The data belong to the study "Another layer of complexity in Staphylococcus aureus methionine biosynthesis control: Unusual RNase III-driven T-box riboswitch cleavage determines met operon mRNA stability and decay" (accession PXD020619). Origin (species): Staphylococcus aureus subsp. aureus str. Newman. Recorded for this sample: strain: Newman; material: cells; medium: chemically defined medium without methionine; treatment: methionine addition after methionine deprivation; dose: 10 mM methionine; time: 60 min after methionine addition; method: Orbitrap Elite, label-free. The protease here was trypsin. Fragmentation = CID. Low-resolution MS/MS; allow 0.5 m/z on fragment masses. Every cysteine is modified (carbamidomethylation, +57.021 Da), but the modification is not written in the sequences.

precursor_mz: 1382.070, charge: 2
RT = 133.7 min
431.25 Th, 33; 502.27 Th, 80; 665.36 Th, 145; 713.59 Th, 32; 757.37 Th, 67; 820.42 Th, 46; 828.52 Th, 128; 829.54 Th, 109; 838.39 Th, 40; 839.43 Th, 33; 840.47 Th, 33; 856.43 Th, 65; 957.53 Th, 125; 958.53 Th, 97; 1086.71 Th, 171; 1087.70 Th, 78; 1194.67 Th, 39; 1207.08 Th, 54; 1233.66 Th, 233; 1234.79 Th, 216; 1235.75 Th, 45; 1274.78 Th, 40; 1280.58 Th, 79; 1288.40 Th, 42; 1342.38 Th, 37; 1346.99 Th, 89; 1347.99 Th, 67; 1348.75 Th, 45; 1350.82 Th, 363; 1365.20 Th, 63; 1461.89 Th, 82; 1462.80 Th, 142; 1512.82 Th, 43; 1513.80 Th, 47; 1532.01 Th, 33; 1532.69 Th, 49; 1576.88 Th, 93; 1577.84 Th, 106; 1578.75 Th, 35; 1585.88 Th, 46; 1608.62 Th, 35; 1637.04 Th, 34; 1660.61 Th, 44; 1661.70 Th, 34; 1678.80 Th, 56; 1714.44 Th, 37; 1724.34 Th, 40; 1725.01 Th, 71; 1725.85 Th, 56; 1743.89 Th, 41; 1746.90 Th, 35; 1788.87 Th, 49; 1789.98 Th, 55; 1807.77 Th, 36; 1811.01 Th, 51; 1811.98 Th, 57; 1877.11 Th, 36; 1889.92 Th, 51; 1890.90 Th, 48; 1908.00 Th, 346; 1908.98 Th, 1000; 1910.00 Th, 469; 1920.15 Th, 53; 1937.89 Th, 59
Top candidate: GM[Oxidation]FNETCPSFDDIFEEYYAAGQR (firm)
Modifications: oxidation on M2
Chemical formula: C121H167N29O42S2
Calculated mass: 2762.1265 Da
Share of listed intensity explained: 43%
Source protein: Adenylosuccinate synthetase (purA, P65884)
Protein positions: 173-195
Protein's organism: Staphylococcus aureus
Neutral mass: 2762.125 Da
Interpreted peaks:
ion	m/z
y(4)	431.25
y(5)	502.27
y(6)	665.36
y(7)	828.52
b(7)-H2O	838.39
b(7)	856.43
y(8)	957.53
y(8) iso1	958.53
y(9)	1086.71
y(9) iso1	1087.70
y(10)	1233.66
y(10) iso1	1234.79
y(11)	1346.99
y(11) iso1	1347.99
y(12)	1461.89
b(13)-H2O	1512.82
b(13)-NH3	1513.80
y(13)	1576.88
y(13) iso1	1577.84
b(14)-NH3	1660.61
b(14)-NH3 iso1	1661.70
b(15)-H2O	1788.87
b(15)-H2O iso1	1789.98
y(15)	1811.01
y(15) iso1	1811.98
y(16)-H2O	1889.92
y(16)	1908.00